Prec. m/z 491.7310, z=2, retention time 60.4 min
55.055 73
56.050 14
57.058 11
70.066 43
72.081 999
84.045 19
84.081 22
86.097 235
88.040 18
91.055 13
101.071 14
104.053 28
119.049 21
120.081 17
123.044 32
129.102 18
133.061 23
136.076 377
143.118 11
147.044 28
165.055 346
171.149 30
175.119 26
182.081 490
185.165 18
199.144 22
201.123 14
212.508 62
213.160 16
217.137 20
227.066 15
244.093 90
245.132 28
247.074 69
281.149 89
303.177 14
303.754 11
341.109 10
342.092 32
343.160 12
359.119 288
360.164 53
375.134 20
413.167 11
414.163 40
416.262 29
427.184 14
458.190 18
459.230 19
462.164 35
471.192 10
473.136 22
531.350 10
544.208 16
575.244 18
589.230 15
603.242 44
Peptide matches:
- DQDMIVVY, probability 0.95
Modifications: none | Mass error: -0.3 ppm | Bond coverage: 5 of 7 | From protein: ATP synthase subunit alpha (atpA, A0A3F3HG85) | Protein positions: 188-195 | Precursor neutral mass: 981.447 Da | Cleavage: one end was not made by the enzyme
Interpreted peaks: 72.081 = V immonium | 182.081 = y1 | 136.076 = Y immonium | 359.119 = b3 | 86.097 = L/I immonium | 244.093 = b2 | 281.149 = y2 | 247.074 = internal DM | 603.242 = b5 | 342.092 = b3-NH3 | 171.149 = internal VV-CO | 104.053 = M immonium | 245.132 = internal MI | 199.144 = internal VV | 473.136 = b4-NH3 | 375.134 = internal QDM | 217.137 = internal MI-CO | 459.230 = internal DMIV | 84.045 = Q-NH3 immonium | 88.040 = a1 | 185.165 = internal IV-CO | 213.160 = internal IV | 227.066 = b2-NH3 | 101.071 = Q immonium | 341.109 = b3-H2O

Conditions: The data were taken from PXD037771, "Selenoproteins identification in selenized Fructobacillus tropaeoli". Derived from Fructobacillus tropaeoli. Conditions of this sample: strain: CRL 2034; material: cell-free extract; medium: MRSf; time: 24 h growth; extract: size-exclusion chromatography selenium peak fraction, trypsin digest. Cleaved with trypsin. MS instrument: Q Exactive HF | fragmentation: HCD.